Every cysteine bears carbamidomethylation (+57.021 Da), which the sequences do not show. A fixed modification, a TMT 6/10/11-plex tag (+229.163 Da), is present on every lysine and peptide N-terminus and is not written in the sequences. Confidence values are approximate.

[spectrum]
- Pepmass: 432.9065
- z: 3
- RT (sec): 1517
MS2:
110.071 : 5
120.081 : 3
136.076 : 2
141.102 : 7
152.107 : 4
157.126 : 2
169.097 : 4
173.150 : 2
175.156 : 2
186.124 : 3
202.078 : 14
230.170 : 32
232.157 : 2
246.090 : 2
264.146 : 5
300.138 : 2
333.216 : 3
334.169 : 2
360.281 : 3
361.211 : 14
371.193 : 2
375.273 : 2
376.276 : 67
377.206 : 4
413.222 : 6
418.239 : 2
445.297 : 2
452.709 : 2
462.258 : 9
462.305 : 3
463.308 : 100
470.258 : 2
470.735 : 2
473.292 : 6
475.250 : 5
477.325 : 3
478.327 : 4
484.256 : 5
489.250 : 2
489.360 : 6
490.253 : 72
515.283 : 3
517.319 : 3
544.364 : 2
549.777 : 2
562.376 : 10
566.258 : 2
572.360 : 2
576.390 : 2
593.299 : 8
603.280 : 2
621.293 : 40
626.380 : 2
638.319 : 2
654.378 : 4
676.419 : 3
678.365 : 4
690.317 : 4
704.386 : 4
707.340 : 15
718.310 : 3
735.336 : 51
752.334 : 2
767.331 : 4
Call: MEMNVSK (0.95)
PTMs: only the fixed ones; Share of listed intensity explained: 74%; Backbone bonds with an ion: 6 of 6; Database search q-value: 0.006; Order not fixed by the main ion series: none
Assignments: 230.170 tag ion, 232.157 y(2)++, 246.090 internal-MN, 333.216 a(1), 361.211 b(1), 376.276 y(1), 445.297 y(2)-H2O, 462.258 a(2), 463.308 y(2), 490.253 b(2), 544.364 y(3)-H2O, 562.376 y(3), 593.299 a(3), 603.280 b(3)-H2O, 621.293 b(3), 676.419 y(4), 707.340 a(4), 718.310 b(4)-NH3, 735.336 b(4)

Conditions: The sample material stems from Chryseobacterium sp. P567. Conditions of this sample: strain: WX1; material: cells; time: 24 h; medium: doxycycline degradation medium. The protease used was trypsin. Measured on Orbitrap Exploris 480 (HCD).